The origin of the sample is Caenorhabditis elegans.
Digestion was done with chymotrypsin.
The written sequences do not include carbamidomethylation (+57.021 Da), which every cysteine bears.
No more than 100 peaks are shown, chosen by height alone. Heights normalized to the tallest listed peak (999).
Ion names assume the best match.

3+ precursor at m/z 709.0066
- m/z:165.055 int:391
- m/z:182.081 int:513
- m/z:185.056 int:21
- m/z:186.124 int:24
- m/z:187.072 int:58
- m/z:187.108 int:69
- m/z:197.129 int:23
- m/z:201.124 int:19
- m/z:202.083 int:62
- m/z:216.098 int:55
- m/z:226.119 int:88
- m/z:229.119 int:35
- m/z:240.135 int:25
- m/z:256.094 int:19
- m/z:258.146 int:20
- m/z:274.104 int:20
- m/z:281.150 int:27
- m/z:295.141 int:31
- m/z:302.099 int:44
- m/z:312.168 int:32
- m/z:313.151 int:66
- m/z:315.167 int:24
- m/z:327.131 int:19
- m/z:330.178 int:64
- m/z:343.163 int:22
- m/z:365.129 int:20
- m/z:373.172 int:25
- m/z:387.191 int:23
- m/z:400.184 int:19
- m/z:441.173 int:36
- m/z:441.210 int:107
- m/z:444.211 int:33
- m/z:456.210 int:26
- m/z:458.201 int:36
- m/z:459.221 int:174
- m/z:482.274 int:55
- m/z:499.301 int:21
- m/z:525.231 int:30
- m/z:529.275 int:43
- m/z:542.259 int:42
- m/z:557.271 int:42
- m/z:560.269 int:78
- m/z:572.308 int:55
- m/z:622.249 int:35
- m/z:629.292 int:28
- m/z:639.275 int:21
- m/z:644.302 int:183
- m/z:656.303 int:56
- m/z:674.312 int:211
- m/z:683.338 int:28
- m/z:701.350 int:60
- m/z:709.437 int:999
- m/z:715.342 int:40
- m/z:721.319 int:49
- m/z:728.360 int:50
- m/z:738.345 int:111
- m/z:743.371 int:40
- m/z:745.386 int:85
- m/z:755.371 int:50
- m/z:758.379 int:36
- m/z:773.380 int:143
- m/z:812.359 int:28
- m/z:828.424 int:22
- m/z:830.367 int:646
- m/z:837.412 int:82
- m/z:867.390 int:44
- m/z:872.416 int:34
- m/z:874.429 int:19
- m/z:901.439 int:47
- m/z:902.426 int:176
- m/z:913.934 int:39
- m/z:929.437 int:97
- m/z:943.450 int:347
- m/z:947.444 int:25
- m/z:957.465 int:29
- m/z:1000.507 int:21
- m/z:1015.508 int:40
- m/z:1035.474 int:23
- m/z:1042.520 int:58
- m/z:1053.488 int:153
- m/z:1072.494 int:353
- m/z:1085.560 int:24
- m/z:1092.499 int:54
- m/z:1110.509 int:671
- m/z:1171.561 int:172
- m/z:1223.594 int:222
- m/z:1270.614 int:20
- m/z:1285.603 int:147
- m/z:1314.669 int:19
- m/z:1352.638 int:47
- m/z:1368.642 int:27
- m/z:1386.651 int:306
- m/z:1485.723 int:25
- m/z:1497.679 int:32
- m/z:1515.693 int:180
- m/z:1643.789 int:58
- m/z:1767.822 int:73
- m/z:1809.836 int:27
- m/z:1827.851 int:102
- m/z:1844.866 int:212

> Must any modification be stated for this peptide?
No.

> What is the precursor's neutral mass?
2123.998 Da, calculated as (m/z − 1.00728) × 3.

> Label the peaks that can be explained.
[(182.081, "y1"), (185.056, "b2-NH3"), (187.072, "GE internal"), (187.108, "SV internal"), (201.124, "VE-CO internal"), (202.083, "b2"), (216.098, "TN internal"), (229.119, "VE internal"), (240.135, "KE-H2O internal"), (256.094, "GES-H2O internal"), (258.146, "KE internal"), (274.104, "GES internal"), (281.150, "y2"), (302.099, "GED internal"), (312.168, "b3-H2O"), (313.151, "b3-NH3"), (315.167, "TNV internal"), (330.178, "b3"), (343.163, "NVE internal"), (373.172, "GESV internal"), (387.191, "b7^2"), (441.210, "b4-H2O"), (444.211, "ETNV internal"), (458.201, "RGED internal"), (459.221, "b4"), (542.259, "b5-H2O"), (560.269, "b5"), (656.303, "b6-H2O"), (674.312, "b6"), (721.319, "y6-NH3"), (738.345, "y6"), (745.386, "a7"), (755.371, "b7-H2O"), (773.380, "b7"), (837.412, "y7"), (874.429, "a8"), (902.426, "b8"), (913.934, "b17-H2O^2"), (1015.508, "b9"), (1035.474, "y9-H2O"), (1053.488, "y9"), (1092.499, "y10-H2O"), (1110.509, "y10"), (1223.594, "y11"), (1352.638, "y12"), (1827.851, "b17-NH3"), (1844.866, "b17")]

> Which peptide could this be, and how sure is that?
SNKETNVEIGESVRGEDVY
Confidence: 0.99
Competing matches: none found